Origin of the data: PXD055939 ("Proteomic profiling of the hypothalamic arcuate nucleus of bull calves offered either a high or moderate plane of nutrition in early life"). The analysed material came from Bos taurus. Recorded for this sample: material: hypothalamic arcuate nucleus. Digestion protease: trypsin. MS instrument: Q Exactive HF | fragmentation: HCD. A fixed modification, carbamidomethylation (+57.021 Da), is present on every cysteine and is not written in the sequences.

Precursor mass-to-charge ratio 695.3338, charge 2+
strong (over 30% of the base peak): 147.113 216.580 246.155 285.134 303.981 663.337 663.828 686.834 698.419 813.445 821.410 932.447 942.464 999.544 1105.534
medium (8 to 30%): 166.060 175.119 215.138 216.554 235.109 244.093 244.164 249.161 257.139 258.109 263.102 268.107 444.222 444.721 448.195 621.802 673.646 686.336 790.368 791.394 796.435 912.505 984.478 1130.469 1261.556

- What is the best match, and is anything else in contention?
  FHYGFNSNYLK
P(correct): 99%

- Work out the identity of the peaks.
  147.113 is y1, 942.464 is y8, 1105.534 is y9, 621.802 is y10++, 285.134 is b2, 448.195 is b3, 1130.469 is b9, 257.139 is a2, 686.336 is precursor-H2O++, 686.834 is precursor-H2O++ M+1

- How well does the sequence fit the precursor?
  Referenced to the computed m/z of 695.3329, the error is +1.2 ppm.

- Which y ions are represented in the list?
  y1, y8, y9 and y10.